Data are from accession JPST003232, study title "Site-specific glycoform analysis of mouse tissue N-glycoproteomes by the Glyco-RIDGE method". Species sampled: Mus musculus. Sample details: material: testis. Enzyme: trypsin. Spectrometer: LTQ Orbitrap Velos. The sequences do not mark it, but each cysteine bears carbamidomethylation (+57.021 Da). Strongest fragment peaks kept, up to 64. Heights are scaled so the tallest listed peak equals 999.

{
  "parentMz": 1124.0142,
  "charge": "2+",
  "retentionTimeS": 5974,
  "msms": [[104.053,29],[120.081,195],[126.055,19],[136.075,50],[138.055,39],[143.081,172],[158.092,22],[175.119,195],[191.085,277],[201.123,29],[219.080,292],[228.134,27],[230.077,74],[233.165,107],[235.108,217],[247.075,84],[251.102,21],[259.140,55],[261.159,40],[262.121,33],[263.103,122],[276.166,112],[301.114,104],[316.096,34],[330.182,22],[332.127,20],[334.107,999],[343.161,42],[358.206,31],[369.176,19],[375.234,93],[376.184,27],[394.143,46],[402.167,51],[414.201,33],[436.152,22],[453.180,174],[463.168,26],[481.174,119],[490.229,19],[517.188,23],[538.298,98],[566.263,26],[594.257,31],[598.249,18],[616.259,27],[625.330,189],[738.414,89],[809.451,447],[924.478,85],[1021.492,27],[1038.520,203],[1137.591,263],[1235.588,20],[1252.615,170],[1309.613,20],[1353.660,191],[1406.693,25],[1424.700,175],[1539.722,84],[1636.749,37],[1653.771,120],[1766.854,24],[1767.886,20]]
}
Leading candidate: SMDFINDATDVNDALSYVTR
Certainty: near certain
Mods: none
Precursor mass error: -1.0 ppm
Matched intensity: 92%
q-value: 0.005
Protein match: Collagen alpha-1(VI) chain (Col6a1, Q04857)
Species: Mus musculus
Order taken from the database: S1-M2
Assigned peaks: 104.053 = immonium M; 120.081 = immonium F; 136.075 = immonium Y; 158.092 = y1-NH3; 175.119 = y1; 191.085 = a2; 201.123 = internal-LS; 219.080 = b2; 228.134 = internal-IN; 230.077 = internal-ND; 233.165 = internal-FI-CO; 235.108 = internal-DF-CO; 247.075 = internal-MD; 251.102 = internal-SY; 259.140 = y2-NH3; 261.159 = internal-FI; 263.103 = internal-DF; 276.166 = y2; 301.114 = internal-NDA; 316.096 = b3-H2O; 334.107 = b3; 343.161 = internal-IND; 358.206 = y3-NH3; 375.234 = y3; 376.184 = internal-DFI; 394.143 = internal-MDF; 414.201 = internal-INDA; 453.180 = a4; 463.168 = b4-H2O; 481.174 = b4; 490.229 = internal-DFIN; 538.298 = y4; 566.263 = a5; 594.257 = b5; 625.330 = y5; 738.414 = y6; 809.451 = y7; 924.478 = y8; 1021.492 = y9-NH3; 1038.520 = y9; 1137.591 = y10; 1235.588 = y11-NH3; 1252.615 = y11; 1353.660 = y12; 1406.693 = y13-H2O; 1424.700 = y13; 1539.722 = y14; 1636.749 = y15-NH3; 1653.771 = y15; 1766.854 = y16